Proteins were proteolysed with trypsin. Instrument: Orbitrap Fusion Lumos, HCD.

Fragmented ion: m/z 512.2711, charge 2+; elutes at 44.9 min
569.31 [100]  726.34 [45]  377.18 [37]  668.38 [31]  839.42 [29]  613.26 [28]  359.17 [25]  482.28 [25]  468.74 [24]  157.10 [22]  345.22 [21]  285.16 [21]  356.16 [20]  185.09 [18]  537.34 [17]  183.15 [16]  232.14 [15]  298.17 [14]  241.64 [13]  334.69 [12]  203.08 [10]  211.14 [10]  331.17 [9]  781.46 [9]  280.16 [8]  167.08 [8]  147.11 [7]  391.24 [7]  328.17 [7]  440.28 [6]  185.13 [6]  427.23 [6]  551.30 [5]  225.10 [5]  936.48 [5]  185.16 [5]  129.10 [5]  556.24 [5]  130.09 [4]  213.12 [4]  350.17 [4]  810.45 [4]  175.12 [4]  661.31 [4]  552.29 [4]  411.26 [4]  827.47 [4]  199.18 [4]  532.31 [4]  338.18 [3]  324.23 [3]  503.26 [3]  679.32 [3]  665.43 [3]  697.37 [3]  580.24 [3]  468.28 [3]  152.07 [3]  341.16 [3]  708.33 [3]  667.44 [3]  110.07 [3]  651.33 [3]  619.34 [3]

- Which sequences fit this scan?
  (pyro)-QMLVSHLGR
Match confidence: confident

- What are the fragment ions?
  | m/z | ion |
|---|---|
| 110.07 | imm(H) |
| 175.12 | y1 |
| 225.10 | int. SH |
| 232.14 | y2 |
| 241.64 | y4++ |
| 285.16 | y5++ |
| 328.17 | a3 |
| 334.69 | y6++ |
| 338.18 | int. SHL |
| 345.22 | y3 |
| 356.16 | b3 |
| 391.24 | y7++ |
| 482.28 | y4 |
| 503.26 | parent-H2O++ |
| 551.30 | y5-H2O |
| 552.29 | y5-NH3 |
| 569.31 | y5 |
| 651.33 | a6 |
| 661.31 | b6-H2O |
| 668.38 | y6 |
| 679.32 | b6 |
| 781.46 | y7 |

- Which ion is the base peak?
  m/z: 569.31 | Ion: y5 | Description: the last 5 residues (SHLGR), charge 1+

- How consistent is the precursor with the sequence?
  Theoretical m/z = 512.2738, thus error = -5.4 ppm.

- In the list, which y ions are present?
  y1, y2, y3, y4, y5, y6 and y7.